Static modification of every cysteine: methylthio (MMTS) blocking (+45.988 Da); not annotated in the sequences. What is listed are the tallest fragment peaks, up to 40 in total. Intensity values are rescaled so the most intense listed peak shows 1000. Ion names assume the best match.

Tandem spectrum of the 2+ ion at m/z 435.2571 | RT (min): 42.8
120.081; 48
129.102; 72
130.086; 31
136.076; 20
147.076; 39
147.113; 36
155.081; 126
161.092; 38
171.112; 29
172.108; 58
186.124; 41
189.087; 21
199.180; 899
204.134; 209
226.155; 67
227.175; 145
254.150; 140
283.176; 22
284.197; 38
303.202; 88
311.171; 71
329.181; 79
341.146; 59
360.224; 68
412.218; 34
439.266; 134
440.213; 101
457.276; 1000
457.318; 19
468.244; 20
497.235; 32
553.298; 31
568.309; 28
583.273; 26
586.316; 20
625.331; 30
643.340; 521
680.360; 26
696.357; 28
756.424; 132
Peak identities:
ion	m/z
y(1)	147.113
y(2)	204.134
y(3)	303.202
y(4)	360.224
y(5)	457.276
y(6)	586.316
y(7)	643.340
y(8)	756.424
b(2)	227.175
b(3)	284.197
y(1)-H2O	129.102
y(1)-NH3	130.086
y(2)-H2O	186.124
y(6)-H2O	568.309
y(7)-H2O	625.331
a(2)	199.180
internal-PG	155.081
internal-IG	171.112
internal-PGV	254.150
internal-PGVG	311.171
internal-GEPG	341.146
Peptide: LIGEPGVGK, 0.90; LLGEPGVGK, 0.10
I/L variants: identical fragment masses.
Matched intensity: 82%; Bonds covered: 8 of 8; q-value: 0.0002; Neutral mass: 868.500 Da; Specificity: one end was not made by the enzyme; Order not fixed by the main ion series: none

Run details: The sample originates from Marchantia polymorpha. Digested with trypsin. Peptides were fragmented with HCD and the spectra were recorded on Orbitrap Exploris 480.